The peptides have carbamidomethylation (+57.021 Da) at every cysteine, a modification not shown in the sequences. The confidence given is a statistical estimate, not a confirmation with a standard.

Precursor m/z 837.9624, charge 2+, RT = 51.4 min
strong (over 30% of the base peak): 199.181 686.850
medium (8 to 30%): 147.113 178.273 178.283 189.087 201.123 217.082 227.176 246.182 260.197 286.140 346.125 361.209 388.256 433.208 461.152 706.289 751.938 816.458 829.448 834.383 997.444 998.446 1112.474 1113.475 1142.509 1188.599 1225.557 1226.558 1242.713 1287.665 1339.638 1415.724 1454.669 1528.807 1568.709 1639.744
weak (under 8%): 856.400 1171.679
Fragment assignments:
y1: 147.11
y2: 260.20
y3: 388.26
y10: 1171.68
y11: 1242.71
y13++: 751.94
b2: 286.14
b3: 433.21
b10: 1188.60
b11: 1287.67
b12: 1415.72
b13: 1528.81
p-NH3++: 829.45
Interpretation: [Carbamyl]-EIFAQLSREAVQIK, probability 90%
Modified residues: carbamylation on the N-terminus
Chemical formula: C74H123N21O23
Calculated mass: 1673.9101 Da
Mass error: +0.1 ppm
Share of listed intensity explained: 26%
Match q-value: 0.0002
Stretches of unproven order: Q5-A10

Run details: The study's record names Homo sapiens and Mus musculus. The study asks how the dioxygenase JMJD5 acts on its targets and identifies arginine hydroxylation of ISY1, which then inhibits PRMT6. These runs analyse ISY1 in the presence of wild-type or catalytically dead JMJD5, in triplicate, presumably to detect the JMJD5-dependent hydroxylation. Sample details: genotype: JMJD5 wild type. The proteins underwent trypsin digestion. The instrument was Orbitrap Fusion Lumos, and the fragmentation method was HCD.